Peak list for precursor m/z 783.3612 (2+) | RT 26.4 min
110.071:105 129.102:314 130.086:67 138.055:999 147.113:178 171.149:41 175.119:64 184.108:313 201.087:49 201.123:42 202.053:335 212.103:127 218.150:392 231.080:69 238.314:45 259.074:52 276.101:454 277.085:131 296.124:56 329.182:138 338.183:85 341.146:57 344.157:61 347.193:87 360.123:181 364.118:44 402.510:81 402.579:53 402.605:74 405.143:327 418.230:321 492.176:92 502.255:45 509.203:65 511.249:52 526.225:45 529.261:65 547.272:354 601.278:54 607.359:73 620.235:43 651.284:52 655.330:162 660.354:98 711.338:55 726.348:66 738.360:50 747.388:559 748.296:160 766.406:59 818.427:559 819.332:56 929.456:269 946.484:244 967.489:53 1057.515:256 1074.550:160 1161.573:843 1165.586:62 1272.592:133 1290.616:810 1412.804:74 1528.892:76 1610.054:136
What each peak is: 1161.573 -> y11 | 1290.616 -> y12 | 818.427 -> y8 | 747.388 -> y7 | 276.101 -> b2 | 218.150 -> y2 | 547.272 -> y5 | 405.143 -> b3 | 418.230 -> y4 | 129.102 -> y1-H2O | 929.456 -> y9-NH3 | 1057.515 -> y10-NH3 | 946.484 -> y9 | 147.113 -> y1 | 1074.550 -> y10 | 748.296 -> b6 | 329.182 -> y3-H2O | 277.085 -> int. M(ox)E | 212.103 -> b2-CH4SO | 660.354 -> y6 | 492.176 -> b4 | 347.193 -> y3 | 130.086 -> y1-NH3 | 529.261 -> y5-H2O | 344.157 -> int. SQQ | 341.146 -> b3-CH4SO | 819.332 -> b7 | 259.074 -> int. M(ox)E-H2O | 201.087 -> int. EA | 364.118 -> int. M(ox)ES | 620.235 -> b5 | 201.123 -> y2-NH3
First choice: (cam)-AM(ox)ESQQASLEAEAK
Match probability: 80%
Measured neutral mass: 1564.708 Da

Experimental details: This one is from Schistosoma mansoni. The sample: material: esophageal fragment; time: adult, 45 days after mouse infection. Proteins were subjected to digestion with trypsin.